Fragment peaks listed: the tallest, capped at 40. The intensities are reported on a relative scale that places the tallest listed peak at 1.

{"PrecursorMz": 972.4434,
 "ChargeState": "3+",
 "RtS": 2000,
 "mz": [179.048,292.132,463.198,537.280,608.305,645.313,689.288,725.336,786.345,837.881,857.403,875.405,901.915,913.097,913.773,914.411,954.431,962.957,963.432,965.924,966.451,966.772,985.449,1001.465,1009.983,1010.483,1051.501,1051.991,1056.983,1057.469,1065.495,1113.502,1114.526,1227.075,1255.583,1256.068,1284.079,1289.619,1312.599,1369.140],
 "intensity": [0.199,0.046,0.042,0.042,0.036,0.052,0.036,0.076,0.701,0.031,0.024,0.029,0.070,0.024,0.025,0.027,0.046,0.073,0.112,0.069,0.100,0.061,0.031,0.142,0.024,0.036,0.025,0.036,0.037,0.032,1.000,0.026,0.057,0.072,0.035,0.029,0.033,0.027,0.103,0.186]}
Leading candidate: AIREHGFYVTDC[Carbamidomethyl]PQQQAQPPEGGGLC[Carbamidomethyl]
Confidence in the match: 0.99
PTMs: carbamidomethylation on C12 and carbamidomethylation on C26
Elemental formula: C124H187N37O41S2
Share of listed intensity explained: 82%
Bond coverage: 14 of 25
Measured neutral mass: 2914.308 Da
Annotation:
179.048 → y1
292.132 → y2
463.198 → y5
537.280 → b9²⁺
645.313 → b11²⁺
689.288 → y7
725.336 → b12²⁺
786.345 → y8
837.881 → b14²⁺
901.915 → b15²⁺
914.411 → y9
966.451 → p-H2O³⁺
966.772 → p-NH3³⁺
985.449 → y10
1001.465 → b17²⁺
1056.983 → b18-NH3²⁺
1065.495 → b18²⁺
1113.502 → y11
1227.075 → b21²⁺
1255.583 → b22²⁺
1284.079 → b23²⁺
1289.619 → b11
1312.599 → b24²⁺
1369.140 → b25²⁺

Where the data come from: Experimental condition: run type: standard. Fragmentation was carried out by HCD. The sample consists of synthetic peptides.